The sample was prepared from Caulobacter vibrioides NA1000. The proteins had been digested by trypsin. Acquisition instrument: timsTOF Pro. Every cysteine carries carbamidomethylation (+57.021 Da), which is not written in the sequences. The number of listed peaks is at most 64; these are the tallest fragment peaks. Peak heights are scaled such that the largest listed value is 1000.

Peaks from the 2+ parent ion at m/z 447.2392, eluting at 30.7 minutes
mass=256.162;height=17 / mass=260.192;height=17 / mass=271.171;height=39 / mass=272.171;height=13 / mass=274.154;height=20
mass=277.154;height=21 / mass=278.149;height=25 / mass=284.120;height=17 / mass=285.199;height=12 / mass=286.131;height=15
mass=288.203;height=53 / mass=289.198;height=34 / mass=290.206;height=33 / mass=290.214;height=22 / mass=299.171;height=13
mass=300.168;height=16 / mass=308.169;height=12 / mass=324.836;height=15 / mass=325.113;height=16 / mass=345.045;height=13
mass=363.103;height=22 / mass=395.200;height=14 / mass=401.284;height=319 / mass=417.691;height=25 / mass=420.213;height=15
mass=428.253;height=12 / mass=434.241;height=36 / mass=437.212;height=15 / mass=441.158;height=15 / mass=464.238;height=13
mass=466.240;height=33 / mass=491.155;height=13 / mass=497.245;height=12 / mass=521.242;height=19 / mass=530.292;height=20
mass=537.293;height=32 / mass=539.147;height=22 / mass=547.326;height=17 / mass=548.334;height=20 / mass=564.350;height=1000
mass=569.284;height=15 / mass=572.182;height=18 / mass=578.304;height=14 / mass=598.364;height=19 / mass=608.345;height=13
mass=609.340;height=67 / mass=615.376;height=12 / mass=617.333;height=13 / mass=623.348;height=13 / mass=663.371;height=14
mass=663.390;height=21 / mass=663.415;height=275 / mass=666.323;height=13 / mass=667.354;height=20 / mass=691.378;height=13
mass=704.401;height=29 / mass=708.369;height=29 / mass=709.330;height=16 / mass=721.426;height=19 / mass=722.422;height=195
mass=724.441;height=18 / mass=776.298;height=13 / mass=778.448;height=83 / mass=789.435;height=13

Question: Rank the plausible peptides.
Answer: DDVYLLR
Estimated confidence: 99%
Other contenders: none in contention

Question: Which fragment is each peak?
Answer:
* 271.171 = y2-NH3
* 277.154 = int(YL)
* 288.203 = y2
* 401.284 = y3
* 547.326 = y4-NH3
* 564.350 = y4
* 663.415 = y5
* 778.448 = y6

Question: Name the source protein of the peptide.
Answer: 2-oxoglutarate dehydrogenase E1 component (sucA, A0A0H3C4B5), residues 891 to 897.